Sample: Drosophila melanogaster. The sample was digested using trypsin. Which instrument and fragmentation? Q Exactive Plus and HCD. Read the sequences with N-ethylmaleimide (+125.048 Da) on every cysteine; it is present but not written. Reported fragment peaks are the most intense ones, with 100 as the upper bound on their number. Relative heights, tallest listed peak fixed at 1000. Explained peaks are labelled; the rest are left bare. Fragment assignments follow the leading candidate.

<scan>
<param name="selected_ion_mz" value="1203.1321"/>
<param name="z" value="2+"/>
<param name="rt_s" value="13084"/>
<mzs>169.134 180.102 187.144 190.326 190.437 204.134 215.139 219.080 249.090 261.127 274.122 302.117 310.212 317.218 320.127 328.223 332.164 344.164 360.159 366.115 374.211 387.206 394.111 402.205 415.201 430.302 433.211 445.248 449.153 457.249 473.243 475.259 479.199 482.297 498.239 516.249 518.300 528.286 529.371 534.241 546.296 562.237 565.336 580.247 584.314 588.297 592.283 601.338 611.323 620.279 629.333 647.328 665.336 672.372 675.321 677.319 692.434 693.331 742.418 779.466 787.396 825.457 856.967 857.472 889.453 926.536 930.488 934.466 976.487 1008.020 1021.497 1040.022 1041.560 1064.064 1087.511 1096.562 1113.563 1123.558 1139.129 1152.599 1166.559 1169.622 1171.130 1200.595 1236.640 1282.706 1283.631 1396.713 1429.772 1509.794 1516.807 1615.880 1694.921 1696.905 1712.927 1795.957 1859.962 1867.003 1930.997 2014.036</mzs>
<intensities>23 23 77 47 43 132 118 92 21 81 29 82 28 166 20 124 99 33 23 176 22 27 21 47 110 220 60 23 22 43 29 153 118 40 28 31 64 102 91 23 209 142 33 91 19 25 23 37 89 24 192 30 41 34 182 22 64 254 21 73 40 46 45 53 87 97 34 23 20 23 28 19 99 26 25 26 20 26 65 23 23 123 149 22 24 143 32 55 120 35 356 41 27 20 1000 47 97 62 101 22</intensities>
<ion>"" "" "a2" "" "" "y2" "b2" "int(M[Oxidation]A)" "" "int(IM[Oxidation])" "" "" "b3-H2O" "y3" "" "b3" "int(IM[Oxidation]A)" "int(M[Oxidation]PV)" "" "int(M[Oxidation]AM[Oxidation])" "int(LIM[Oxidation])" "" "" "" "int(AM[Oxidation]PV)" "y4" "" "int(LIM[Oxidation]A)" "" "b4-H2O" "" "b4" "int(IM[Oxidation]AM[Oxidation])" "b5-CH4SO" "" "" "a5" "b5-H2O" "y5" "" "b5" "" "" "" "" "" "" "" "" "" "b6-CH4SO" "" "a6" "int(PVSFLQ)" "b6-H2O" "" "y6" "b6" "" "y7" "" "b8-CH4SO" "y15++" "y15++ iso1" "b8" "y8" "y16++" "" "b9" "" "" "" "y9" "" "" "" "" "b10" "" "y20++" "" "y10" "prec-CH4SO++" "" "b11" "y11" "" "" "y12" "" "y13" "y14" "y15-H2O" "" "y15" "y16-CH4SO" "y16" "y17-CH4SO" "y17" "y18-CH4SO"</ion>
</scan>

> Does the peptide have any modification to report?
Yes, list oxidation on M4 and oxidation on M6.

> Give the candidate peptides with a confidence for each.
TLIM[Oxidation]AM[Oxidation]PVSFLQDFSYVLLGK (very high, 99%)

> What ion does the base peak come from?
Ion: y15. m/z: 1712.927. Corresponds to the last 15 residues (PVSFLQDFSYVLLGK), charge 1+.

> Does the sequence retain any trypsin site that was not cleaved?
Count: 0.

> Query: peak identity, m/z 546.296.
m/z 546.296 is due to b5, that is, the first 5 residues (TLIMA), charge 1+.